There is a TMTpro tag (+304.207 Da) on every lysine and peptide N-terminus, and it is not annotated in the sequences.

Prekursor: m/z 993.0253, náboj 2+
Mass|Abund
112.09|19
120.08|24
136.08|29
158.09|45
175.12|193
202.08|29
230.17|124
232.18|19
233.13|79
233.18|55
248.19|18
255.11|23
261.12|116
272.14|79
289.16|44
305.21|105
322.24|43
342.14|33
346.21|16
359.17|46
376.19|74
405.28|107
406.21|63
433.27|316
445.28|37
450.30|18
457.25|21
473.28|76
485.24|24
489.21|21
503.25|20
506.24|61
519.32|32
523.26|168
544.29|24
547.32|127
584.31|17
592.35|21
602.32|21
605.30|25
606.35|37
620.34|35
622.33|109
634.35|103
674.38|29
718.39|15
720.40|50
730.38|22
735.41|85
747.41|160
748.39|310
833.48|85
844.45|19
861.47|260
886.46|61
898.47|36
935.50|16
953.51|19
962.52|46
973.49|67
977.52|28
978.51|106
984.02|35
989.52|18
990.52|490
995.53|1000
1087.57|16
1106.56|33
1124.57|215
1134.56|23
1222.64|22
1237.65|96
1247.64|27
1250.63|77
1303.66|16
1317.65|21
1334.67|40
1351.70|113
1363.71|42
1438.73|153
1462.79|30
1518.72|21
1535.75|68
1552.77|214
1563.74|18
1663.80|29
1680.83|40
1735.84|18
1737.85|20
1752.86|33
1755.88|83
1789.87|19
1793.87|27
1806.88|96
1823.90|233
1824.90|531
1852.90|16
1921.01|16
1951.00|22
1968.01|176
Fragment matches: 112.09 (immonium R-17), 120.08 (immonium F), 136.08 (immonium Y), 158.09 (y1-17), 175.12 (y1), 202.08 (int(NS)), 233.13 (int(PY-28)), 261.12 (int(PY)), 272.14 (y2-17), 289.16 (y2), 305.21 (whole tag), 359.17 (y3-17), 376.19 (y3), 405.28 (a1), 433.27 (b1), 473.28 (int(PYLV)), 503.25 (int(IEPY)), 506.24 (y4-17), 519.32 (a2), 523.26 (y4), 547.32 (b2), 605.30 (y5-17), 606.35 (a3), 620.34 (int(PYLVF)), 622.33 (y5), 634.35 (b3), 718.39 (y6-17), 720.40 (a4), 730.38 (b4-18), 735.41 (y6), 748.39 (b4), 833.48 (a5), 844.45 (b5-17), 861.47 (b5), 898.47 (y7), 962.52 (a6), 973.49 (b6-17), 977.52 (y8-18), 978.51 (y8-17), 984.02 (precursor-18^2), 990.52 (b6), 995.53 (y8), 1087.57 (b7), 1106.56 (y9-18), 1124.57 (y9), 1222.64 (a8), 1237.65 (y10), 1250.63 (b8), 1334.67 (y11-17), 1351.70 (y11), 1363.71 (b9), 1438.73 (y12), 1462.79 (b10), 1535.75 (y13-17), 1552.77 (y13)
Proposed peptide: QNSNIEPYLVFSNR, probability 99%
Calculated mass: 1984.0339 Da
Intensity explained: 71%
Bonds covered: 13 of 13
Protein's organism: Mus musculus
Residues the ladder does not order: none

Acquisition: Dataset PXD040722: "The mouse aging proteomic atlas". The sample was obtained from Mus musculus. The sample: strain: C57BL/6J; genotype: wild type; mixed in run: ages 6, 15, 24 and 30 months. Digestion was done with trypsin. Instrument for these spectra: Orbitrap Fusion Lumos.